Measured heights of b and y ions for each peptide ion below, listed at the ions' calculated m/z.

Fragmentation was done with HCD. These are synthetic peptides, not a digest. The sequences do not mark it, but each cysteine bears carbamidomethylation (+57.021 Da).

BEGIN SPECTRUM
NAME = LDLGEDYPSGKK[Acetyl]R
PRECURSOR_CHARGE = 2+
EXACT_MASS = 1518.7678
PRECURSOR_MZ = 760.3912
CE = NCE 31
idx,m/z,height (%),Annotation
1,175.119,6,y1
2,229.118,17,b2
3,342.202,3,b3
4,345.224,6,y2
5,357.716,8,y6^2
6,399.224,3,b4
7,439.248,8,y7^2
8,496.762,5,y8^2
9,528.266,1,b5
10,530.341,6,y4
11,561.283,4,y9^2
12,589.794,18,y10^2
13,617.373,8,y5
14,643.293,6,b6
15,646.336,35,y11^2
16,703.849,11,y12^2
17,714.426,100,y6
18,806.357,2,b7
19,877.489,40,y7
20,992.516,30,y8
21,1121.559,10,y9
22,1178.580,30,y10
23,1291.664,5,y11
24,1406.691,1,y12
END SPECTRUM

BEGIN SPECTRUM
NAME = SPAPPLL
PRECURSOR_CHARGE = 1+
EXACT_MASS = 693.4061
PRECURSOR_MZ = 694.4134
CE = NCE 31
idx,m/z,height (%),Annotation
1,185.092,4,b2
2,256.129,2,b3
3,342.239,9,y3
4,353.182,5,b4
5,439.292,100,y4
6,450.235,2,b5
7,510.329,3,y5
8,563.319,2,b6
END SPECTRUM

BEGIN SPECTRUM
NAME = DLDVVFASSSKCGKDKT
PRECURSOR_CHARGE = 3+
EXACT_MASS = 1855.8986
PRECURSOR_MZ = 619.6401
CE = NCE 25
idx,m/z,height (%),Annotation
1,120.066,1,y1
2,229.118,28,b2
3,248.160,3,y2
4,344.145,37,b3
5,363.187,2,y3
6,443.214,14,b4
7,505.750,2,y9^2
8,542.282,5,b5
9,549.266,5,y10^2
10,584.785,12,y11^2
11,658.319,45,y12^2
12,707.853,64,y13^2
13,757.388,27,y14^2
14,814.901,100,y15^2
15,869.427,1,b16^2
16,1097.526,2,y10
17,1168.563,2,y11
END SPECTRUM

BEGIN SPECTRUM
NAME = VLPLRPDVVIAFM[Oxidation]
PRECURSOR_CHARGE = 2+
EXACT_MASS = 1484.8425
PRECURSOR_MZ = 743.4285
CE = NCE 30
idx,m/z,height (%),Annotation
1,166.053,98,y1
2,213.160,14,b2
3,310.213,58,b3
4,313.122,100,y2
5,384.159,31,y3
6,445.777,12,b8^2
7,495.311,9,b9^2
8,497.243,9,y4
9,551.853,6,b10^2
10,579.398,8,b5
11,587.371,2,b11^2
12,596.311,2,y5
13,637.352,2,y11^2
14,791.477,12,b7
15,890.546,29,b8
16,989.614,39,b9
17,1102.698,40,b10
18,1173.735,47,b11
19,1273.697,14,y11
20,1320.804,16,b12
END SPECTRUM

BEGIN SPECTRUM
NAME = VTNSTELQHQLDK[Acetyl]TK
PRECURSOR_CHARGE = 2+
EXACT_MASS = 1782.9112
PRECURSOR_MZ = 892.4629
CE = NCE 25
idx,m/z,height (%),Annotation
1,147.113,10,y1
2,248.160,44,y2
3,418.266,84,y3
4,533.293,51,y4
5,646.377,12,y5
6,735.383,16,y12^2
7,774.436,39,y6
8,792.405,80,y13^2
9,842.929,34,y14^2
10,911.495,100,y7
11,1010.490,14,b9
12,1039.553,46,y8
13,1138.549,14,b10
14,1152.637,69,y9
15,1251.633,15,b11
16,1281.680,35,y10
17,1366.660,60,b12
18,1469.759,17,y12
END SPECTRUM

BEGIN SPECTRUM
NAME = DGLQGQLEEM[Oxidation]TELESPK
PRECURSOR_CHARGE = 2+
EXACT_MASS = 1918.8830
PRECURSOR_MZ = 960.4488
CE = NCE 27
idx,m/z,height (%),Annotation
1,147.113,6,y1
2,173.056,5,b2
3,244.166,50,y2
4,286.140,74,b3
5,331.198,86,y3
6,414.198,35,b4
7,460.240,30,y4
8,471.220,24,b5
9,540.250,2,y9^2
10,573.324,30,y5
11,599.278,29,b6
12,661.313,5,y11^2
13,702.367,14,y6
14,712.362,29,b7
15,725.343,4,y12^2
16,753.853,4,y13^2
17,803.415,26,y7
18,817.883,29,y14^2
19,841.405,11,b8
20,874.425,7,y15^2
21,950.450,26,y8
22,970.448,9,b9
23,1079.493,58,y9
24,1117.483,4,b10
25,1208.535,100,y10
26,1218.531,4,b11
27,1321.619,91,y11
28,1347.573,4,b12
29,1449.678,18,y12
30,1460.657,7,b13
31,1506.699,89,y13
32,1589.700,5,b14
33,1634.758,3,y14
34,1676.732,3,b15
END SPECTRUM

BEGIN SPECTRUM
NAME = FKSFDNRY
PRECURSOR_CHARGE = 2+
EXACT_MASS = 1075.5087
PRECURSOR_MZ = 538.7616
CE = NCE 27
idx,m/z,height (%),Annotation
1,182.081,4,y1
2,276.171,28,b2
3,363.203,5,b3
4,448.225,3,b7^2
5,452.225,22,y3
6,465.227,22,y7^2
7,567.252,7,y4
8,625.298,5,b5
9,714.321,14,y5
10,801.353,100,y6
11,929.448,2,y7
END SPECTRUM

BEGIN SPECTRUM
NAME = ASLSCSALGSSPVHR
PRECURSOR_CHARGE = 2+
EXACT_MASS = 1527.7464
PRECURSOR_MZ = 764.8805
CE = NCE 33
idx,m/z,height (%),Annotation
1,159.076,5,b2
2,175.119,18,y1
3,272.160,4,b3
4,312.178,11,y2
5,359.193,9,b4
6,505.773,1,y10^2
7,508.299,21,y4
8,519.223,5,b5
9,585.788,6,y11^2
10,595.331,16,y5
11,606.255,2,b6
12,629.304,12,y12^2
13,677.292,5,b7
14,682.363,20,y6
15,685.846,6,y13^2
16,729.362,4,y14^2
17,739.385,100,y7
18,790.376,2,b8
19,852.469,51,y8
20,923.506,27,y9
21,1010.538,41,y10
22,1170.568,23,y11
23,1257.600,23,y12
24,1354.642,3,b14
25,1370.685,1,y13
END SPECTRUM

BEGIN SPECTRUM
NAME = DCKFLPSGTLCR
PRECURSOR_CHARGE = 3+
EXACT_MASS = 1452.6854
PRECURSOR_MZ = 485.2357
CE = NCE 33
idx,m/z,height (%),Annotation
1,175.119,13,y1
2,224.620,3,y3^2
3,275.144,2,y4^2
4,276.065,20,b2
5,332.660,1,b5^2
6,335.150,24,y2
7,381.186,2,b6^2
8,395.697,34,y7^2
9,404.160,17,b3
10,448.234,35,y3
11,452.239,1,y8^2
12,549.281,28,y4
13,551.228,52,b4
14,589.821,2,y10^2
15,606.303,69,y5
16,664.312,37,b5
17,693.335,100,y6
18,790.388,43,y7
19,903.472,2,y8
20,905.419,1,b8
21,1050.540,1,y9
END SPECTRUM

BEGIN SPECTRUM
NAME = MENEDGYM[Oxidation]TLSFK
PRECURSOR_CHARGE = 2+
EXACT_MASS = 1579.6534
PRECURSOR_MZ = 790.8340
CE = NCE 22
idx,m/z,height (%),Annotation
1,147.113,18,y1
2,261.090,79,b2
3,294.181,25,y2
4,375.133,38,b3
5,381.213,79,y3
6,494.297,15,y4
7,504.176,33,b4
8,595.345,25,y5
9,619.203,38,b5
10,660.792,84,y11^2
11,676.224,4,b6
12,725.314,23,y12^2
13,742.380,39,y6
14,839.288,8,b7
15,905.444,23,y7
16,962.465,88,y8
17,986.323,8,b8
18,1077.492,100,y9
19,1200.455,22,b10
20,1206.535,40,y10
21,1287.487,7,b11
22,1320.578,93,y11
23,1449.620,8,y12
END SPECTRUM